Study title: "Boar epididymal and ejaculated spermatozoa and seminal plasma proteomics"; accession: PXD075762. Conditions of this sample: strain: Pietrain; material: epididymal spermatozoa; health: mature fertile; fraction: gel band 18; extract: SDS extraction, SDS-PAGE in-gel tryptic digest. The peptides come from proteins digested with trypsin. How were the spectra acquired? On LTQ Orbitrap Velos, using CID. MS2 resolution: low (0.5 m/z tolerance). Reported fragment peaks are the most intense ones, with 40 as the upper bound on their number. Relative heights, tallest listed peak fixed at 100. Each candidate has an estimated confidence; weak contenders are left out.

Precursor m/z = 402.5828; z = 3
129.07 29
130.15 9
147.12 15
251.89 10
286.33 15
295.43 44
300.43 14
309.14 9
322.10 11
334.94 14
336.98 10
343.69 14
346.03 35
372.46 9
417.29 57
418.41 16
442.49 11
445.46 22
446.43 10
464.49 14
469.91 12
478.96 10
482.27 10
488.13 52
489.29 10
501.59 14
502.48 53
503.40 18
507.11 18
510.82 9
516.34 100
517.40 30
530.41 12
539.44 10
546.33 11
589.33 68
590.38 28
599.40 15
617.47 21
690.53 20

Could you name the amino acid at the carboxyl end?
That is lysine (K).

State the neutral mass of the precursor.
With 1.00728 as the proton mass, (m/z − 1.00728) × 3 = 1204.727 Da.

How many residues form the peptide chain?
Length: 11 residues.

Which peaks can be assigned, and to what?
ion	m/z
y1 +K	147.12
y4 +GLK	445.46
y5 +G	502.48
y5^2+	251.89
y6 +S	589.33
y6^2+	295.43
y7 +T	690.53
y7^2+	346.03
b3 +RLF	417.29
b4 +V	516.34
b5 +T	617.47
b5^2+	309.14
b10^2+	530.41
b5-H2O^2+	300.43
b7-H2O^2+	372.46
a1 or y1-H2O	129.07
b3 iso1	418.41
y5 iso1	503.40
b4 iso1	517.40
y6 iso1	590.38

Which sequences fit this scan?
RLFVTSGGLKK
How sure: 99%

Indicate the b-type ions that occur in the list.
b3, b4, b5 and b10.

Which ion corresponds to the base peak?
Peak m/z 516.34 -> b4: the first 4 residues (RLFV), charge 1+.

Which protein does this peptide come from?
Sperm-associated antigen 6 (SPAG6, A0A8D1NX19), residues 448 to 458; the same sequence is also encoded elsewhere (other genes: 13).